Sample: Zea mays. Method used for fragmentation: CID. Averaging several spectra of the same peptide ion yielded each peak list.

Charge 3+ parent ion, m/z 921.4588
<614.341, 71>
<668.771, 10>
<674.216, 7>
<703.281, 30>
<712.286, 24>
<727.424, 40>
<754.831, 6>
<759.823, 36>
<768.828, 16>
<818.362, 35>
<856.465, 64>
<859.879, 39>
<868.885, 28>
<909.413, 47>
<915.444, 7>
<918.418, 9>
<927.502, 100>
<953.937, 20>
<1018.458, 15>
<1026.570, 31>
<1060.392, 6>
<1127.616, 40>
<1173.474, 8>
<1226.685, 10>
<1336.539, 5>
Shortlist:
1. NDEEDAKEELYSLVTVAEIPAEGLK [firm]
Mods: none | Chemical formula: C120H192N28O46 | Calculated monoisotopic mass: 2761.3546 Da | Bond coverage: 12 of 24 | Order not shown by the fragments: N1-A6, K7-E9, P20-K25
Explained peaks:
<614.341, 71> = y6
<668.771, 10> = b11++
<674.216, 7> = b6
<703.281, 30> = b12-H2O++
<712.286, 24> = b12++
<727.424, 40> = y7
<754.831, 6> = unknown
<759.823, 36> = b13-H2O++
<768.828, 16> = b13++
<818.362, 35> = b14++
<856.465, 64> = y8
<859.879, 39> = b15-H2O++
<868.885, 28> = b15++
<909.413, 47> = b16-H2O++
<915.444, 7> = precursor-H2O+++
<918.418, 9> = b16++
<927.502, 100> = y9
<953.937, 20> = b17++
<1018.458, 15> = b18++
<1026.570, 31> = y10
<1060.392, 6> = b9
<1127.616, 40> = y11
<1173.474, 8> = b10
<1226.685, 10> = y12
<1336.539, 5> = b11